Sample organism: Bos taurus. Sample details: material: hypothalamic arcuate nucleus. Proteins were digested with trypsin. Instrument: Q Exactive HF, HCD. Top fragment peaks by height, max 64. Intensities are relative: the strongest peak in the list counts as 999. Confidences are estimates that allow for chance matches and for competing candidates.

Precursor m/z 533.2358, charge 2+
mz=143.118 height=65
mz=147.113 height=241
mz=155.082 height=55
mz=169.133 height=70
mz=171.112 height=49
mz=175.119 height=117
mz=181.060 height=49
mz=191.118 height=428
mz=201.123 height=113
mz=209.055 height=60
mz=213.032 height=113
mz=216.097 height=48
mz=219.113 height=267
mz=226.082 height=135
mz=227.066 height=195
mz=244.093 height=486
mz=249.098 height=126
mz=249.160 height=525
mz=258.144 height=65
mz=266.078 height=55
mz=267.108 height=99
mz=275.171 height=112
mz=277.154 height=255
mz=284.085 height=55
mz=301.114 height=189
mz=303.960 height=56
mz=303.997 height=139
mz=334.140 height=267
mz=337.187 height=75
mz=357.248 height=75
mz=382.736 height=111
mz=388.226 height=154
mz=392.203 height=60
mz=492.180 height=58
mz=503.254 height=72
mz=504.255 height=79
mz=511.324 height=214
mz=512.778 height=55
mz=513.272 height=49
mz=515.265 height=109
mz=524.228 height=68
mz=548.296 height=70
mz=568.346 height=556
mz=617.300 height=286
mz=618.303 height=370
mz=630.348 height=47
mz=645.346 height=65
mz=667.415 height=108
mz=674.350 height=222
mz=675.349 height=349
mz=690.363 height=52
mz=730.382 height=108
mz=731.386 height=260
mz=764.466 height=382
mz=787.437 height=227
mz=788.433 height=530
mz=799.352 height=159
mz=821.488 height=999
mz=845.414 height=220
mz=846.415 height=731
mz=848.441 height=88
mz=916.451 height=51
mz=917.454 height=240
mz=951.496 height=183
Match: EHGADFFDK
Match probability: 0.75
Close rivals: -
Assigned peaks: y_1+ 147.113; y_7+ 799.352; b_2+ 267.108; b_2-H2O+ 249.098; b_5-H2O+ 492.180; prec-H2O++ 524.228
Apparently also in the isolation window: FADLNDAAAR, charge 2, m/z 532.26; its peaks: y_1+ 175.119; b_2+ 219.113; b_3+ 334.140; y_5+ 503.254; y_6+ 617.300; y_7+ 730.382; y_8+ 845.414; y_9+ 916.451